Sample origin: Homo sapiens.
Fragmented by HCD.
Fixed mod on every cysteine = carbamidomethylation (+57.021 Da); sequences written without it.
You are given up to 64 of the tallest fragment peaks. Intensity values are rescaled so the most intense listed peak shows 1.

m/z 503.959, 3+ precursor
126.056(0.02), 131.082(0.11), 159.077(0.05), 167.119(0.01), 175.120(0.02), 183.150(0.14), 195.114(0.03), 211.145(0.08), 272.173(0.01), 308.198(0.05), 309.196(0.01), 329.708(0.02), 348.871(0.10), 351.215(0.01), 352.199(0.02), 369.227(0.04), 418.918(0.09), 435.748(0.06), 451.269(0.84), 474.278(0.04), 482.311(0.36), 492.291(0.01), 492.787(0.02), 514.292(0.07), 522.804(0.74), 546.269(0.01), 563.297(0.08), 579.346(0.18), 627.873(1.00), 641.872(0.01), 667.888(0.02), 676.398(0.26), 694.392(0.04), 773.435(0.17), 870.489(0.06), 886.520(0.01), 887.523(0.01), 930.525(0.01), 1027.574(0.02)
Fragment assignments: a2 at 131.082, b2 at 159.077, PP-CO internal at 167.119, y1 at 175.120, PL-CO internal at 183.150, PP internal at 195.114, PL internal at 211.145, y2 at 272.173, PPL internal at 308.198, y3-H2O at 351.215, y3-NH3 at 352.199, y3 at 369.227, y11+++ at 418.918, y12+++ at 451.269, y8++ at 474.278, y4 at 482.311, y9-NH3++ at 514.292, y9++ at 522.804, PPRPD internal at 563.297, y10++ at 579.346, y11++ at 627.873, y12-NH3++ at 667.888, y12++ at 676.398, y6 at 694.392, y8-NH3 at 930.525, y9-NH3 at 1027.574
Best hit: SAPPLPPRPDLPPR
Reliability: very strong, 99%
Formula: C69H112N20O18
Species: Homo sapiens
Neutral mass: 1508.855 Da
Residues whose order the peaks leave open: S1-A2, P7-R8, P9-D10